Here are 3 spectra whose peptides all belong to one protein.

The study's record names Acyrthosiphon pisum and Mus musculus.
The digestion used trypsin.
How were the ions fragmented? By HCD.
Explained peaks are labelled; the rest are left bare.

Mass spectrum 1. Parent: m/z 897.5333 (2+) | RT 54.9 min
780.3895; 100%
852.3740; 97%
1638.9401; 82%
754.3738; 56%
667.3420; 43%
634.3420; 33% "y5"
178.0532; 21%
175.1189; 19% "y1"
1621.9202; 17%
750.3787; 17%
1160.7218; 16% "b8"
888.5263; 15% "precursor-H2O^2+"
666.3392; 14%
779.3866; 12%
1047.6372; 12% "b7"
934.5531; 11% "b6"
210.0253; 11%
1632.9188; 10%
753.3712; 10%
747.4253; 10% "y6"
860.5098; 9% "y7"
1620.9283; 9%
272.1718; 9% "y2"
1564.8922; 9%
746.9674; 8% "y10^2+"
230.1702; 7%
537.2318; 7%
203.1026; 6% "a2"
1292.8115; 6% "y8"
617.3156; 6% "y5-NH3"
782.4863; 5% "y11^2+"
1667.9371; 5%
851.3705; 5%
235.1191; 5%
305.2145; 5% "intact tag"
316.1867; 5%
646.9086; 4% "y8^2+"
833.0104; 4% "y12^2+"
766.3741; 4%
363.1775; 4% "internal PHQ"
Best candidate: ETASLK[TMTpro]LLPHQPR (99%)

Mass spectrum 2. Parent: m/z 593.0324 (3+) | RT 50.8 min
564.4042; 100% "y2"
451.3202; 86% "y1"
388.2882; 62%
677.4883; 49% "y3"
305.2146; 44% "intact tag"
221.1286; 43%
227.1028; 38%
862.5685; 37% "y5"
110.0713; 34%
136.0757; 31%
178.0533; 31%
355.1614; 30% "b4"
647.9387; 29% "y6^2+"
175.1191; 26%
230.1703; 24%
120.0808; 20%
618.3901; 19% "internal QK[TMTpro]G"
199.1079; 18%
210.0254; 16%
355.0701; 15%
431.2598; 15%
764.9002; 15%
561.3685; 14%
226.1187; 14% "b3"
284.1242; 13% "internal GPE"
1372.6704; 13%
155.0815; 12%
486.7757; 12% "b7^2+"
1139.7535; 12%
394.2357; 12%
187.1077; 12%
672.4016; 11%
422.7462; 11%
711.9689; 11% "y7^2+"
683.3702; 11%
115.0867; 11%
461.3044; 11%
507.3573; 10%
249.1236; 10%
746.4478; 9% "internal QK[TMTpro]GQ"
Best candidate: AGPEQK[TMTpro]GQIIK[TMTpro] (99%)

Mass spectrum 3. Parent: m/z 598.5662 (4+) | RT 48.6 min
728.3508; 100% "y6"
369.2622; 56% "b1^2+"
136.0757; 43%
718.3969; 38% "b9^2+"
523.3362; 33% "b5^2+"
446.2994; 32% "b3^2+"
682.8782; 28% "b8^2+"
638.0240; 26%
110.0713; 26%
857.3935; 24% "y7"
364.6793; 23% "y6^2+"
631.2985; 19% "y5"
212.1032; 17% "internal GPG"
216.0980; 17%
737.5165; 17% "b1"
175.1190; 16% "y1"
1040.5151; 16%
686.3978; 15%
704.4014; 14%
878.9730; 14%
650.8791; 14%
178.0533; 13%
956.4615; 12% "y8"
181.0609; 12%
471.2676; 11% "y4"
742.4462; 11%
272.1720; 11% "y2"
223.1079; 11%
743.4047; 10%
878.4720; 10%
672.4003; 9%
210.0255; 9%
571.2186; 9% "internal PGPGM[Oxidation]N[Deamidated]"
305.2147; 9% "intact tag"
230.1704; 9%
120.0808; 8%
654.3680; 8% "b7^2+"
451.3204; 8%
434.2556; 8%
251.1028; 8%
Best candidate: [TMTpro]-K[TMTpro]PGPGM[Oxidation]N[Deamidated]GAVEPC[Carbamidomethyl]AQPR (90%); alternatively [TMTpro]-K[TMTpro]PGP[Oxidation]GMN[Deamidated]GAVEPC[Carbamidomethyl]AQPR (5%)

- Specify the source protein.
  Na(+)/H(+) exchange regulatory cofactor NHE-RF3 (Pdzk1, Q9JIL4, Mus musculus).

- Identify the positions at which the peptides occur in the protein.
  KPGPGMNGAVEPCAQPR (118-134), ETASLKLLPHQPR (230-242), AGPEQKGQIIK (259-269).

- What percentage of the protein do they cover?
  Out of 519 residues, 41; that is 8%.